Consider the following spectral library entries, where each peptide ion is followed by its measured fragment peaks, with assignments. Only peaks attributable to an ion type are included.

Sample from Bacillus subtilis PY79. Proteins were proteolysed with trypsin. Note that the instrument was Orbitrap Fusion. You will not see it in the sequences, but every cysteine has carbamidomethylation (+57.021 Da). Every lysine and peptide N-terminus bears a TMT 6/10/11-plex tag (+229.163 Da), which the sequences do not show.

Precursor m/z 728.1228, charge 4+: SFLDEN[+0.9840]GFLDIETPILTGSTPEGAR
102.055	86	Imm-E
120.081	606	Imm-F
175.120	108	y1
183.150	253	internal PI-CO
199.108	56	internal TP
201.124	223	internal LD-CO
211.145	169	internal PI
215.140	67	internal LT
229.119	175	internal LD
230.171	270	cleaved tag
243.135	72	internal IE
245.078	88	internal DE
303.179	158	y3
317.203	93	b1
324.229	65	internal PIL
376.188	61	internal FLD
436.278	48	a2
464.273	256	b2
512.248	98	y5-NH3
529.275	501	y5
549.362	52	a3
577.357	332	b3
630.323	90	y6
692.384	857	b4
717.355	182	y7
756.367	50	y8-H2O
774.377	582	y8
793.432	85	a5
821.427	497	b5
857.414	72	y9-H2O
875.424	725	y9
936.454	260	b6
965.480	163	a7
970.498	128	y10-H2O
975.463	105	b7-H2O
988.509	436	y10
993.476	999	b7
1101.591	101	y11
1112.548	182	a8
1122.532	106	b8-H2O
1140.544	415	b8
1180.631	166	y12-H2O
1198.645	382	y12
1253.629	59	b9
1299.690	47	y13
1368.654	250	b10
ID confidence: 99%

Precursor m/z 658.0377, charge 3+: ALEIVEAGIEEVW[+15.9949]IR
102.055	234	Imm-E
175.119	189	y1
230.171	503	cleaved tag
258.109	79	internal EAG
288.204	82	y2
301.208	81	b1
414.292	120	b2
472.268	425	y3-H2O
490.278	69	y3
543.335	999	b3
572.326	300	y4-NH3
589.347	128	y4
628.426	85	a4
656.420	990	b4
718.390	192	y5
755.488	486	b5
847.433	395	y6
884.531	307	b6
955.568	168	b7
960.513	109	y7
1012.589	409	b8
1017.537	335	y8
1088.571	195	y9
1217.619	119	y10
ID confidence: 90%

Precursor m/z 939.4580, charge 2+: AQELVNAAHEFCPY
110.072	880	Imm-H
120.081	48	Imm-F
133.043	55	Imm-C(cam)
136.076	55	Imm-Y
181.109	45	internal AH-CO
209.104	74	internal AH
214.119	46	internal VN
230.171	490	cleaved tag
239.114	76	internal HE-CO
249.099	64	internal HE-H2O
267.110	171	internal HE
273.213	58	a1
279.135	252	y2
301.208	118	b1
338.147	48	internal AHE
396.168	122	internal HEF-H2O
401.272	34	a2
414.177	35	internal HEF
421.155	29	y3-H2O
429.267	132	b2
439.165	53	y3
530.316	120	a3
558.310	573	b3
582.326	53	b9 2+
643.399	109	a4
646.847	70	b10 2+
671.395	821	b4
742.468	49	a5
770.463	653	b5
856.506	55	a6
884.506	745	b6
927.549	92	a7
955.543	999	b7
998.580	45	a8
1009.557	78	b8-NH3
1026.580	873	b8
1146.622	35	b9-NH3
ID confidence: 99%